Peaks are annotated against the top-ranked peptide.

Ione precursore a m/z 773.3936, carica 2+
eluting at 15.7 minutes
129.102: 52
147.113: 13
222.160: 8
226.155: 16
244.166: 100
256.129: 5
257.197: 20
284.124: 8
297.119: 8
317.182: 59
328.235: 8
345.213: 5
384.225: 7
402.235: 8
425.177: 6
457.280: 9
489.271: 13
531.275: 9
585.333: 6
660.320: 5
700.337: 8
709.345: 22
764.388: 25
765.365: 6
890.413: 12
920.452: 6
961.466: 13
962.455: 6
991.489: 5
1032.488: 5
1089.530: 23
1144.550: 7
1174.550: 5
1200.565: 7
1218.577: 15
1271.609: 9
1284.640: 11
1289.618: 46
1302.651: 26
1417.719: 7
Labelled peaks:
y_1 +K 147.113
y_2 +P 244.166
y_3 +T 345.213
y_4 +G 402.235
y_5 +E 531.275
y_6 +E 660.320
y_8 +TE 890.413
y_10 +AA 1032.488
y_14 2+ 709.345
b_2 +KK 257.197
b_3 +A 328.235
b_4 +E 457.280
b_6 +GA 585.333
b_11 1144.550
b_14 2+ +GTP 700.337
y_1-H2O 129.102
y_2-H2O 226.155
y_4-H2O 384.225
prec-H2O 2+ 764.388
GTP internal 256.129
Top hit: KKAEGAATEEEGTPK 99%
Molecular formula: C64H108N18O26
Monoisotopic mass: 1544.7682 Da
Mass error: +2.9 ppm
Protein match: Brain acid soluble protein 1 (BASP1, P80723)
Location: 24-38
Taxon: Homo sapiens
Observed mass: 1544.773 Da
Order not shown by the fragments: T8-E9

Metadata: Sample source (organism): Homo sapiens. Sample conditions: clinical group: histologically normal; time: adult; material: frontal cortex; extract: basic reversed-phase peptide fractionation; method: basic reversed-phase fractionation, LTQ Orbitrap Elite; fraction: 01. Precursors were fragmented using HCD.